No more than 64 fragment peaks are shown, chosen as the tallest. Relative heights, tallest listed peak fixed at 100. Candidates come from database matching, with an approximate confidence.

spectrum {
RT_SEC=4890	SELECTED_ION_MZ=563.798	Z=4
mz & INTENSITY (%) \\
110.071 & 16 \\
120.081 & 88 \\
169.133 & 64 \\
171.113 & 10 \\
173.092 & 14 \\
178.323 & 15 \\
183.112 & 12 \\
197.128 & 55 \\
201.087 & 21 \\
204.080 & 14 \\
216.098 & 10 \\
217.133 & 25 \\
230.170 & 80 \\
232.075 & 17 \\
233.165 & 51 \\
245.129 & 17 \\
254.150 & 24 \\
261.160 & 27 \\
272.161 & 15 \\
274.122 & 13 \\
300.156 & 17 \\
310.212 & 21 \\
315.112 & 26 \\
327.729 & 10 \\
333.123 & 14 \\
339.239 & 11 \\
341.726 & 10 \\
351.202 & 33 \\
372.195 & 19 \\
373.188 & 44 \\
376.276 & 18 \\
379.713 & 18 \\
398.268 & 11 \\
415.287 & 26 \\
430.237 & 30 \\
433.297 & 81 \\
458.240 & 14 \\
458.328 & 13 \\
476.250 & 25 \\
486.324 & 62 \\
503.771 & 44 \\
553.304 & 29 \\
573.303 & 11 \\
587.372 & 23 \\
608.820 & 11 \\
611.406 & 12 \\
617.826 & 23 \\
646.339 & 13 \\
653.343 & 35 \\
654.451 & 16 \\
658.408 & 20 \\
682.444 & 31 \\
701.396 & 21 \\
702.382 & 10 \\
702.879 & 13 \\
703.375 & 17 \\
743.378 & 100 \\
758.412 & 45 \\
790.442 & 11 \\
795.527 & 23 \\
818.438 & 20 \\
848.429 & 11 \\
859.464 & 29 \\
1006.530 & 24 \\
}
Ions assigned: y1 (376.276) | y2 (433.297) | y4 (701.396) | y4++ (351.202) | y5 (758.412) | y5++ (379.713) | y6 (859.464) | y6++ (430.237) | y7 (1006.530) | y7++ (503.771) | y8++ (553.304) | y9++ (617.826) | y10++ (653.343) | y11++ (702.879) | b2 (261.160) | b4 (476.250) | b5 (573.303) | b7 (848.429) | y2-H2O (415.287) | y9-H2O++ (608.820) | b4-H2O (458.240) | a2 (233.165) | int VA (171.113) | int AE-CO (173.092) | int AE (201.087) | int SQ (216.098) | int PF-CO (217.133) | int PF (245.129) | int VAE (300.156) | int QPF (373.188) | immonium H (110.071) | immonium F (120.081) | whole tag (230.170) | y11++ iso1 (703.375)
Proposed peptides: {"FLSQPFQVAEVFTGHMGK(+229.16)": "99%"}
PTMs: a TMT 6/10/11-plex tag on K18; Calculated monoisotopic mass: 2251.1663 Da; Bond coverage: 13 of 17; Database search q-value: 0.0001; Observed mass: 2251.163 Da

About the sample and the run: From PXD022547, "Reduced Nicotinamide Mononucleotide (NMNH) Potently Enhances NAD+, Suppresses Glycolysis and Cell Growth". Organism(s): Homo sapiens. Protein cleavage by trypsin. MS/MS on Orbitrap Fusion Lumos, fragmentation by HCD.